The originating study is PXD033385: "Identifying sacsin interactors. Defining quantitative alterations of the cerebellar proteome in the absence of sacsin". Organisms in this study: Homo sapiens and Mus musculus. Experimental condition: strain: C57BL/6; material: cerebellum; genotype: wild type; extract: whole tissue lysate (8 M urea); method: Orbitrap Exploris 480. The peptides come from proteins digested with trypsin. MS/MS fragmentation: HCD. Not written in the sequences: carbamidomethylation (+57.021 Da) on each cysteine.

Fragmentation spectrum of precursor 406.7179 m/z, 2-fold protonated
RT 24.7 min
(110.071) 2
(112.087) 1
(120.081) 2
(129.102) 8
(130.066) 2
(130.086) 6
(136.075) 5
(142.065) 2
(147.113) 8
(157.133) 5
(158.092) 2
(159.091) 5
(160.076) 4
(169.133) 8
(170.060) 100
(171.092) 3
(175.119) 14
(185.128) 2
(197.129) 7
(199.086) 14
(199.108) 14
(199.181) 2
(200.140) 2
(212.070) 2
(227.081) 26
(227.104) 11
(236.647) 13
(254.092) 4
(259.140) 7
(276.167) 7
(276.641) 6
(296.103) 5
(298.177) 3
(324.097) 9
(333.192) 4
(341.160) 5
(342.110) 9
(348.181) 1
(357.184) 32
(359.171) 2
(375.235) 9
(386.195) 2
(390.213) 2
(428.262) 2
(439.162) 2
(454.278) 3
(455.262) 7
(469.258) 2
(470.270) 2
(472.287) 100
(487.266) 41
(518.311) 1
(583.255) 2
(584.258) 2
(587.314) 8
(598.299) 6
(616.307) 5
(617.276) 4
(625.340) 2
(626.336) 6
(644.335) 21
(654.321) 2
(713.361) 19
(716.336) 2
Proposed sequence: VPEPGWK
Conf.: secure, 99%
Modifications: none | Monoisotopic mass: 811.4228 Da | Protein match: NADH dehydrogenase (Ubiquinone) flavoprotein 3 (Ndufv3, Q91WP8) | Position in protein: 336-342 | Order not fixed by the main ion series: none
Fragment assignments:
487.266 → y4
357.184 → y6 2+
713.361 → y6
169.133 → a2
129.102 → y1-H2O
147.113 → y1
197.129 → b2
130.086 → y1-NH3
598.299 → y5-H2O
616.307 → y5
159.091 → imm W
341.160 → internal PGW
333.192 → y2
298.177 → a3
390.213 → y3
469.258 → y4-H2O
348.181 → y6-H2O 2+